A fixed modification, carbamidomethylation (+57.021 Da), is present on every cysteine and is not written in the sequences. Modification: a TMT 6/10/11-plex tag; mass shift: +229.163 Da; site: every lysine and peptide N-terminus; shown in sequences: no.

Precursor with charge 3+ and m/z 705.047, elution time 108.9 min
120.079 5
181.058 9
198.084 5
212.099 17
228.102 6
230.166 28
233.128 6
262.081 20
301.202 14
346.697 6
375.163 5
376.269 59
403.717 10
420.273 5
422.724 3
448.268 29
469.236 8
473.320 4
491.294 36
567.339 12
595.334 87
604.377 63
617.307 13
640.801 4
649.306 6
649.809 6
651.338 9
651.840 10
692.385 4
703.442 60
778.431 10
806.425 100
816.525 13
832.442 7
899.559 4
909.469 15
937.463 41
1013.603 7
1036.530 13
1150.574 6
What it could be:
- AFFPNMVNM[Oxidation]IVLDK, almost certain
Modified residues: oxidation on M9
Formula: C92[13C]8H159N19[15N]2O24S2
Calculated monoisotopic mass: 2112.1517 Da
Explained intensity: 86%
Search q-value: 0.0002
Source protein: Protein-arginine deiminase type-2 (Padi2, Q08642)
Residues: 591-604
Protein's organism: Mus musculus
Residues whose order the peaks leave open: none
Labelled peaks:
- y1, 376.269
- y2, 491.294
- y3, 604.377
- y4, 703.442
- y5, 816.525
- b1, 301.202
- b2, 448.268
- b3, 595.334
- b4, 692.385
- b5, 806.425
- b6, 937.463
- b7, 1036.530
- b8, 1150.574
- y6-CH4SO, 899.559
- y7-CH4SO, 1013.603
- a2, 420.273
- a3, 567.339
- a5, 778.431
- a6, 909.469
- internal PN, 212.099
- internal NM[Oxidation], 262.081
- internal NM[Oxidation]I, 375.163
- imm(F), 120.079
- intact tag, 230.166

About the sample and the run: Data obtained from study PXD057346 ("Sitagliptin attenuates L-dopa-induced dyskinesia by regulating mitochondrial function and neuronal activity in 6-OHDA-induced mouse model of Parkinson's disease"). Sample from Mus musculus. The sample: run type: fraction series; material: striatum; mixed conditions: vehicle + L-dopa and sitagliptin + L-dopa; fraction: fraction 03. Digested with trypsin. Measured on Orbitrap Exploris 240 (HCD).